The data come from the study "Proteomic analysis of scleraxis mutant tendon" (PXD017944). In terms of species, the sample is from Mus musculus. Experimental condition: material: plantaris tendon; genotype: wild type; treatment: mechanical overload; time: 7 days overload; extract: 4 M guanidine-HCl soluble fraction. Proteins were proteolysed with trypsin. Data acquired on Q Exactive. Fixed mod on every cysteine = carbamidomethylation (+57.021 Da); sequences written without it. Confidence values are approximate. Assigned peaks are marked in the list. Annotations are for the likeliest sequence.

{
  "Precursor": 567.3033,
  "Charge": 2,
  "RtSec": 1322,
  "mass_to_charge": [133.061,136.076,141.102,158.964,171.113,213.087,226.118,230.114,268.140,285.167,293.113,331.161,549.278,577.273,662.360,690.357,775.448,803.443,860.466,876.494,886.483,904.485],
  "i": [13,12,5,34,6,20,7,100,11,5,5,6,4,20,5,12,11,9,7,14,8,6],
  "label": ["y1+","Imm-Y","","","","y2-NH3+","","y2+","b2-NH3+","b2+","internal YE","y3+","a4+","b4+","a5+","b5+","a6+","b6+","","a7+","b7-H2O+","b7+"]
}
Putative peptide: QRYEILTPN [secure, 99%]
Mods: none | Molecular formula: C50H80N14O16 | Precursor error: +3.9 ppm | Matched intensity: 82% | Cleavages seen: 6 of 8 | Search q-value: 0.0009 | Order not shown by the fragments: Q1-R2, Y3-E4